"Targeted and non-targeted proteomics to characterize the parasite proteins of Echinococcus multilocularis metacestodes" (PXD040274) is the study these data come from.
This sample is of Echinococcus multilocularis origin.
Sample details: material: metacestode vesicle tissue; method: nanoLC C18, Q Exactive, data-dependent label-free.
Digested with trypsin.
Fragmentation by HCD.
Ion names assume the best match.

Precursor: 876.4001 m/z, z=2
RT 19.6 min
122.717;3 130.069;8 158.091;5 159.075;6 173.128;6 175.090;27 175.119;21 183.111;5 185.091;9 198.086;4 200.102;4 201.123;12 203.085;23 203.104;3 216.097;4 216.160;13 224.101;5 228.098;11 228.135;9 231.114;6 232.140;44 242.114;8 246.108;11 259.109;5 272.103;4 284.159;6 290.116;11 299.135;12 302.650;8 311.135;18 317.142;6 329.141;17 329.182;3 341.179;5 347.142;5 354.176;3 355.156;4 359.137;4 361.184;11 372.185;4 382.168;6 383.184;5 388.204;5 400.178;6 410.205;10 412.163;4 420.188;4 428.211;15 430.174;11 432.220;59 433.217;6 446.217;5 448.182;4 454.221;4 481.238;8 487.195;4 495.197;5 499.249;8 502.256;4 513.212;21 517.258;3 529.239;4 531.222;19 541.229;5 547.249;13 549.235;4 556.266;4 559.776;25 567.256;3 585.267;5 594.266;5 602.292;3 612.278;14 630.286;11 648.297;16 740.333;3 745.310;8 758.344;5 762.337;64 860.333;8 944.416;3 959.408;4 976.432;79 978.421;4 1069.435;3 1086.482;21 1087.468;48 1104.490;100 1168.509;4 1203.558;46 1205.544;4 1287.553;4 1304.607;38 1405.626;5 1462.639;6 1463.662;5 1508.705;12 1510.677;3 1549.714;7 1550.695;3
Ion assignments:
158.091	y(1)-NH3
159.075	internal-AS
173.128	internal-TV-CO
175.090	a(2)
175.119	y(1)
183.111	internal-TV-H2O
185.091	internal-TT-H2O
198.086	internal-NT-H2O
201.123	internal-TV
203.085	b(2)
203.104	internal-TT
216.097	internal-NT
228.098	internal-SGT-H2O
228.135	internal-VQ
232.140	y(2)
246.108	internal-SGT
272.103	b(3)-H2O
290.116	b(3)
329.182	internal-TVQ
347.142	b(4)
361.184	y(3)
420.188	a(5)
430.174	b(5)-H2O
432.220	y(4)
448.182	b(5)
529.239	y(5)-H2O
531.222	b(6)-H2O
547.249	y(5)
549.235	b(6)
630.286	b(7)-H2O
648.297	b(7)
745.310	y(7)-NH3
758.344	b(8)-H2O
762.337	y(7)
860.333	y(8)-NH3
959.408	y(9)-NH3
976.432	y(9)
1086.482	b(11)-H2O
1087.468	b(11)-NH3
1104.490	b(11)
1203.558	y(11)
1205.544	b(12)
1304.607	y(12)
1549.714	y(15)
Top candidate: MASGTTVQVDNTDAEGR
Estimated probability: 99%
Mods: none
Chemical formula: C68H114N22O30S
Precursor mass error: +3.7 ppm
Intensity explained: 68%
Source protein: Leucine aminopeptidase protein (EmuJ_001133600, A0A068YN75)
Protein's organism: Echinococcus multilocularis
Precursor neutral mass: 1750.786 Da
Residues the ladder does not order: M1-A2, V9-D10